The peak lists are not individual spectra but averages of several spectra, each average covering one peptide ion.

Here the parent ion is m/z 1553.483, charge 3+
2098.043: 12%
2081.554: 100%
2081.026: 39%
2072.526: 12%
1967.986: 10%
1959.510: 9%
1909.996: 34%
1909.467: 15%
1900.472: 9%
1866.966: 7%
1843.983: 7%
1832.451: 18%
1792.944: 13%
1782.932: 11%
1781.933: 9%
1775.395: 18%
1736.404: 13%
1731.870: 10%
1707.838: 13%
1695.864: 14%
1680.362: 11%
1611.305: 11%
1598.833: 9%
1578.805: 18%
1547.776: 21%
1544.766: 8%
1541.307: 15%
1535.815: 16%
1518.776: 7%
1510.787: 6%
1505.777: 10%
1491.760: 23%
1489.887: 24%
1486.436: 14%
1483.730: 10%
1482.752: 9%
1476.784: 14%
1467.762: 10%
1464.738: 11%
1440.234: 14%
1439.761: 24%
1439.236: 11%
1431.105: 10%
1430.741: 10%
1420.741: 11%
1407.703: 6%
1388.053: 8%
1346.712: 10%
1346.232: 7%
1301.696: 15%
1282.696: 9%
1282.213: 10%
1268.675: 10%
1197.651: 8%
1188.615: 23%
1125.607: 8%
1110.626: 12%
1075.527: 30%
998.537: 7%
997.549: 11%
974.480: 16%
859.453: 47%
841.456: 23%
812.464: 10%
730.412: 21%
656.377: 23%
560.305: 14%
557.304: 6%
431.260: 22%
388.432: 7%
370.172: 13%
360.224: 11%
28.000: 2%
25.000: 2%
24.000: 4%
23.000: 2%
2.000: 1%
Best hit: GQPSKPFVGVLSAGINAASPNKELAKEFLENYLLTDEGLEAVNK
Reliability: almost certain, 98%
Modified residues: none; Formula: C209H333N53O67; Calculated monoisotopic mass: 4657.4279 Da; Protein match: Maltose/maltodextrin-binding periplasmic protein (malE, P0AEX9); Organism: Escherichia coli; Order taken from the database: G1-S4, K5-V8, G9-V10, G14-A17, P20-E23, L24-E27, F28-L29, G38-L39, V42-K44
Annotation:
ion	m/z
y3	360.224
b4	370.172
y4	431.260
PSKPF internal	557.304
y5	560.305
y6-NH3	656.377
y7	730.412
b17 2+	812.464
b8	841.456
y8	859.453
y9	974.480
b10	997.549
b10 M+1	998.537
y10	1075.527
b11	1110.626
b23 2+	1125.607
y11	1188.615
b12	1197.651
b13	1268.675
y12	1301.696
b27 2+	1346.232
b27 2+ M+1	1346.712
y25-NH3 2+	1430.741
y25 2+	1439.236
y25 2+ M+1	1439.761
y13	1464.738
b29-NH3 2+	1467.762
y26 2+	1482.752
b16-NH3	1535.815
y28-H2O 2+	1544.766
p-NH3 3+	1547.776
y14	1578.805
y31 2+	1695.864
y15	1707.838
b19	1781.933
b19 M+1	1782.932
b36 2+	1900.472
y36 2+	1909.467
y36 2+ M+1	1909.996
y17	1967.986
y39-NH3 2+	2072.526

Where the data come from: The sample was sourced from Escherichia coli. Fragmentation = HCD.